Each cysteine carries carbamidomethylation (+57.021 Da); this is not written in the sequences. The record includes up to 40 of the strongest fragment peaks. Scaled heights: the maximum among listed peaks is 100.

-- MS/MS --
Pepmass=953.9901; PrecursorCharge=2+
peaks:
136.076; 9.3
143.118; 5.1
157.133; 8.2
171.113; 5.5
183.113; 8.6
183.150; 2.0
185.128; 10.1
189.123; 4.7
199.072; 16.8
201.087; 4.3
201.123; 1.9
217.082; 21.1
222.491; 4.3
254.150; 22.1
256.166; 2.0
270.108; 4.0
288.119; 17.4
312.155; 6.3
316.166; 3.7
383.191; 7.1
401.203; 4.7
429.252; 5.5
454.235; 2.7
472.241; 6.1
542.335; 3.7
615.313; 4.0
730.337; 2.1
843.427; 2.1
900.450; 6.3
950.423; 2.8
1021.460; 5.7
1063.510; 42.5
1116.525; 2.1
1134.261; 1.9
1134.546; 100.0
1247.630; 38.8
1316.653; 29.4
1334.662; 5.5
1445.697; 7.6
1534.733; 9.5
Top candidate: IPAFLGEDGYALSEAIAVA, 99%
Modified residues: none
Monoisotopic mass: 1905.9724 Da
Explained intensity: 85%
Bonds covered: 10 of 18
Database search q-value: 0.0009
Precursor neutral mass: 1905.966 Da
Explained peaks: 136.076 imm(Y), 157.133 int. AL-CO, 171.113 y2-H2O, 183.113 int. LS-H2O, 183.150 a2, 185.128 int. AL, 189.123 y2, 199.072 int. SE-H2O, 201.087 int. EA, 201.123 int. LS, 217.082 int. SE, 256.166 int. AIA, 270.108 int. SEA-H2O, 288.119 int. SEA, 316.166 int. PAF, 401.203 int. ALSE, 429.252 b4, 542.335 b5, 615.313 int. PAFLGE, 843.427 b8, 900.450 b9, 1063.510 b10, 1134.546 b11, 1247.630 b12, 1316.653 b13-H2O, 1334.662 b13, 1445.697 b14-H2O, 1534.733 b15

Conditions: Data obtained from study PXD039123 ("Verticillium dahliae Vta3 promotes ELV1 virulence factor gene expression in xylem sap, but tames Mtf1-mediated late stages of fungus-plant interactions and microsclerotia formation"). The sample was taken from Verticillium dahliae JR2. Sample conditions: strain: JR2; material: mycelium; medium: potato dextrose medium; time: 5 days growth; extract: GFP-Trap pull-down eluate. Proteolysis: trypsin. Acquisition was done on Q Exactive HF. The software merged each recognised isotope cluster into one peak at charge 1.